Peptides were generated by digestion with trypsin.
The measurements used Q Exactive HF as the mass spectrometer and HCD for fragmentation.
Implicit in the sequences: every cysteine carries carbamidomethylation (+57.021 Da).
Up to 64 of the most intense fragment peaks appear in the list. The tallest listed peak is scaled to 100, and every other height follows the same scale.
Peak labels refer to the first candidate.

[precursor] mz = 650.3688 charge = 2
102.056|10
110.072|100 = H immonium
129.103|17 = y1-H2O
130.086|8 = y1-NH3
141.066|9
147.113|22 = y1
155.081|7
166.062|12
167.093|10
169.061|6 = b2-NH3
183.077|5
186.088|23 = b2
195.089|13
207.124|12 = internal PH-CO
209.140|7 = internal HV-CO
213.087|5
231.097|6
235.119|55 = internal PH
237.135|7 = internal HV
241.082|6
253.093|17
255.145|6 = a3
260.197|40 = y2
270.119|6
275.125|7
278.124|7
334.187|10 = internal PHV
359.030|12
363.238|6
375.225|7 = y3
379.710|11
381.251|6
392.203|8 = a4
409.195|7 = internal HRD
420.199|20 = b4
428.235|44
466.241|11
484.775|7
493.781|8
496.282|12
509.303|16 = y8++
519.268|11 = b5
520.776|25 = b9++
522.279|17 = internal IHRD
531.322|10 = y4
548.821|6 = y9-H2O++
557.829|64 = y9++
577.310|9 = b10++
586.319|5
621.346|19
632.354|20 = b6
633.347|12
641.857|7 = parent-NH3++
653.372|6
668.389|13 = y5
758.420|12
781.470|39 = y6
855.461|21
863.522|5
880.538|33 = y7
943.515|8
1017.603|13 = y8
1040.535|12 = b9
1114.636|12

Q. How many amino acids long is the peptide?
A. Length: 11 residues.

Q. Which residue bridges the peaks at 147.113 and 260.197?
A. The observed gap, 113.084, agrees with the residue mass of leucine or isoleucine (L/I), 113.084.

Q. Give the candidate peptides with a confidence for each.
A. ANPHVIHRDIK (firm)